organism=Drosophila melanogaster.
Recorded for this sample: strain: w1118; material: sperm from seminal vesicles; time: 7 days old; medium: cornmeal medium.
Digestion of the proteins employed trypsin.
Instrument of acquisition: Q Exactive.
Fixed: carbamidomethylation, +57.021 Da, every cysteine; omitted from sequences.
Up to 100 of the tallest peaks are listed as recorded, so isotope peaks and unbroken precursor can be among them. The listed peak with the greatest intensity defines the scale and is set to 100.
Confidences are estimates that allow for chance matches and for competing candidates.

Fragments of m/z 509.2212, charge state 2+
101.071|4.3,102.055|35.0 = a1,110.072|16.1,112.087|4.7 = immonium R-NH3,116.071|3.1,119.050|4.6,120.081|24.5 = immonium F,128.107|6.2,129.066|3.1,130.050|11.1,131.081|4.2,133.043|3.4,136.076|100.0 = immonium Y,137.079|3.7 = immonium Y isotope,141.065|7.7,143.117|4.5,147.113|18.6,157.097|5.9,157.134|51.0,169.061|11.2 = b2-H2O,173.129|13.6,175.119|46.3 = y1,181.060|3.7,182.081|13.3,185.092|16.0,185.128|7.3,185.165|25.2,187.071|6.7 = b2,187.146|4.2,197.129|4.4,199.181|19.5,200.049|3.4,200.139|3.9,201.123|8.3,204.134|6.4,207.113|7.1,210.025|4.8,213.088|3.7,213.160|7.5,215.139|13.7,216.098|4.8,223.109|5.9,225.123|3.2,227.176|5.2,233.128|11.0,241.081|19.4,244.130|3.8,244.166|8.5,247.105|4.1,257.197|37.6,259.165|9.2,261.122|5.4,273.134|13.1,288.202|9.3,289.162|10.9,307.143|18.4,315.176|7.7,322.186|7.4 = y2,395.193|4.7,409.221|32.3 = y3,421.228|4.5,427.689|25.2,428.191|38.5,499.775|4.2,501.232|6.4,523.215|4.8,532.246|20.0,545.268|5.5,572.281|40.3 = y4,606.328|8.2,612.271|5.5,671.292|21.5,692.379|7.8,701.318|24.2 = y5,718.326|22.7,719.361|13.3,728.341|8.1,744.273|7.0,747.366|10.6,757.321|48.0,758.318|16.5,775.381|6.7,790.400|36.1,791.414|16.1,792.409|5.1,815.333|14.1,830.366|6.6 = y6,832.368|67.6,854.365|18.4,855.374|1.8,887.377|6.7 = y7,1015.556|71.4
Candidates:
1) EGEEYSFR via the M+1 peak (prob. 0.85)
2) YPSFSECK (prob. 0.10)
Different peptides fit this precursor.
Chemical formula: C44H61N11O17
Monoisotopic mass: 1015.4247 Da
Bonds covered: 7 of 7
Stretches of unproven order: none